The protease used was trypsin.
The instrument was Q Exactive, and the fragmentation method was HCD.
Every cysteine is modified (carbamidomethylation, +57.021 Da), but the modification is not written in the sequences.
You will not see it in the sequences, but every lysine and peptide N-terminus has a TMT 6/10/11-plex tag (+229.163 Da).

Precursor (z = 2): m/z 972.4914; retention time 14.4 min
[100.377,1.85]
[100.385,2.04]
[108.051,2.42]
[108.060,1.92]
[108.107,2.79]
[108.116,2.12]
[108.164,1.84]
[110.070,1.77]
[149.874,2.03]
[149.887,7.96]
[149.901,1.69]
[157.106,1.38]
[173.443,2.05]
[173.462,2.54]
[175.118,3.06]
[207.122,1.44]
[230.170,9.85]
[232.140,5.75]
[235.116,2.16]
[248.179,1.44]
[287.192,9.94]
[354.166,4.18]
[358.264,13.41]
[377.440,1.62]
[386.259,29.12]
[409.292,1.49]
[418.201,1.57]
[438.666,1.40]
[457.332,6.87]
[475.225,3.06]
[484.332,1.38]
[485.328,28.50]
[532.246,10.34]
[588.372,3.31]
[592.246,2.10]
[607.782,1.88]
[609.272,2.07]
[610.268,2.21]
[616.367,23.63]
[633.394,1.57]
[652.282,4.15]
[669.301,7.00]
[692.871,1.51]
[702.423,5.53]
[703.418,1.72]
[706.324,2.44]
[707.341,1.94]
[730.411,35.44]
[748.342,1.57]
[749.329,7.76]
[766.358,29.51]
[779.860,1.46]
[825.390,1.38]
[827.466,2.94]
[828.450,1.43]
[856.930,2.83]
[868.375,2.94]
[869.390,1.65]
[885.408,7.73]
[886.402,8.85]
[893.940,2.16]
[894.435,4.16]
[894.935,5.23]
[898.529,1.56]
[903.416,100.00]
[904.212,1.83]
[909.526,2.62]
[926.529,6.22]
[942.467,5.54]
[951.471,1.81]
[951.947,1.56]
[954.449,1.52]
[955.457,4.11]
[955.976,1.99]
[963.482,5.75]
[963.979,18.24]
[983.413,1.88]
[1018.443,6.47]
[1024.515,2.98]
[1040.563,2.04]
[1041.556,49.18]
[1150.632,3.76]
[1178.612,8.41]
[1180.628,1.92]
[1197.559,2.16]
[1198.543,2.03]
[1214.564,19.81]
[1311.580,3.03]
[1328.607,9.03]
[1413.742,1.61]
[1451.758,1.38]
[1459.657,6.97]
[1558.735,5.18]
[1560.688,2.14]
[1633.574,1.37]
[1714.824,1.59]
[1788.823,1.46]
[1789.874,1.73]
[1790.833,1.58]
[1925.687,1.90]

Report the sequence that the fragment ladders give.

The precursor sits at m/z 972.4914 with charge 2+, so the neutral mass is 1942.968 Da.

Stepping through the y ions from the C-terminus, beginning from water plus a proton (19.018):
y1 175.118: +156.100 = R
y2 232.140: +57.022 = G
y(n) 418.201: +186.061 = a gap, perhaps W, or A + D, or E + G
y(n) 475.225: +57.024 = G
y(n) 532.246: +57.021 = G
y(n) 669.301: +137.055 = H
y(n) 766.358: +97.057 = P
y(n) 903.416: +137.058 = H
y(n) 1018.443: +115.027 = D
y(n) 1214.564: +196.121 = a gap, perhaps P + V
y(n) 1328.607: +114.043 = N
y(n) 1459.657: +131.050 = M
Step from the last y ion to MH+: 484.32 = a gap, perhaps R + V, after taking off the terminal +229.16

b series, read from the N-terminus, beginning at a proton (1.007):
b1 287.192: +286.185 = G with the terminal +229.16
b2 386.259: +99.067 = V
b3 485.328: +99.069 = V
b4 616.367: +131.039 = M
b5 730.411: +114.044 = N
b6 827.466: +97.055 = P
b7 926.529: +99.063 = V
b8 1041.556: +115.027 = D
b9 1178.612: +137.056 = H

Sequence with mass gaps: GVVMNPVDHPHGG{186.061}GR.

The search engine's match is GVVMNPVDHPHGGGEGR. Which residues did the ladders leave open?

The gap of 186.061 is GE, calculated 186.064.
Whole peptide: calculated 1942.963 Da, measured 1942.968.

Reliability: 0.99
Labelled peaks: [(110.070, "imm(H)"), (175.118, "y1"), (207.122, "internal-HP-CO"), (230.170, "whole tag"), (232.140, "y2"), (235.116, "internal-HP"), (287.192, "b1"), (358.264, "a2"), (386.259, "b2"), (418.201, "y4"), (457.332, "a3"), (475.225, "y5"), (485.328, "b3"), (532.246, "y6"), (588.372, "a4"), (607.782, "y12++"), (616.367, "b4"), (652.282, "y7-NH3"), (669.301, "y7"), (730.411, "b5"), (748.342, "y8-H2O"), (749.329, "y8-NH3"), (766.358, "y8"), (779.860, "y15++"), (827.466, "b6"), (856.930, "b15++"), (885.408, "y9-H2O"), (903.416, "y9"), (926.529, "b7"), (963.482, "prec-H2O++"), (963.979, "prec-NH3++"), (1018.443, "y10"), (1041.556, "b8"), (1178.612, "b9"), (1214.564, "y12"), (1311.580, "y13-NH3"), (1328.607, "y13"), (1459.657, "y14")]